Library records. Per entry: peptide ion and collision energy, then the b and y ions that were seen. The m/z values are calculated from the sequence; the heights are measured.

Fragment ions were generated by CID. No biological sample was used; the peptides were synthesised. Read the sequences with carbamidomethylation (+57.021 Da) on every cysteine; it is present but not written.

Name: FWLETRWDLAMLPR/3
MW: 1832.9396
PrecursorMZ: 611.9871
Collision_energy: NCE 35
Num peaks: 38
175.119 1 y1
193.132 1 y3²⁺
258.652 1 y4²⁺
272.172 2 y2
294.170 1 y5²⁺
334.155 17 b2
350.712 1 y6²⁺
385.256 4 y3
408.226 1 y7²⁺
417.219 2 b6²⁺
447.239 3 b3
501.265 1 y8²⁺
510.259 3 b7²⁺
516.296 12 y4
567.772 8 b8²⁺
576.282 3 b4
579.316 1 y9²⁺
587.333 11 y5
624.314 4 b9²⁺
629.840 8 y10²⁺
659.833 10 b10²⁺
677.329 1 b5
694.361 22 y11²⁺
700.417 4 y6
725.353 3 b11²⁺
750.903 100 y12²⁺
781.895 2 b12²⁺
815.444 2 y7
830.421 1 b13²⁺
833.430 2 b6
843.943 5 y13²⁺
1001.524 1 y8
1019.510 1 b7
1134.537 1 b8
1247.621 1 b9
1258.672 1 y10
1318.658 1 b10
1449.698 1 b11

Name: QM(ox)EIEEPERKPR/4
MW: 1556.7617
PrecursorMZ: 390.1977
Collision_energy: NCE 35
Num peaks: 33
136.589 1 y2²⁺
175.119 6 y1
186.127 16 y4³⁺
229.142 1 y5³⁺
261.493 59 y6³⁺
272.172 6 y2
276.101 1 b2
278.688 20 y4²⁺
304.507 11 y7³⁺
343.209 21 y5²⁺
347.521 10 y8³⁺
391.735 5 y6²⁺
400.267 7 y3
405.144 7 b3
428.230 6 y10³⁺
429.540 3 b10³⁺
456.257 100 y7²⁺
461.891 1 b11³⁺
477.242 4 y11³⁺
518.228 32 b4
520.778 64 y8²⁺
556.368 1 y4
577.320 2 y9²⁺
579.758 1 b9²⁺
641.841 2 y10²⁺
647.271 23 b5
685.410 1 y5
692.332 1 b11²⁺
715.359 1 y11²⁺
776.313 3 b6
782.463 1 y6
873.366 1 b7
1002.408 1 b8

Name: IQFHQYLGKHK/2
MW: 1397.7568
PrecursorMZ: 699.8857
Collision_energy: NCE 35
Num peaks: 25
242.150 22 b2
284.172 33 y2
373.221 3 y6²⁺
389.218 15 b3
409.203 1 b6²⁺
412.267 7 y3
437.251 1 y7²⁺
469.288 27 y4
494.256 1 b8²⁺
526.277 29 b4
558.303 5 b9²⁺
579.314 95 y9²⁺
582.372 19 y5
626.833 50 b10²⁺
643.344 13 y10²⁺
654.336 52 b5
745.436 36 y6
817.399 28 b6
873.494 38 y7
930.483 64 b7
987.505 20 b8
1010.553 47 y8
1115.600 100 b9
1157.621 57 y9
1252.659 5 b10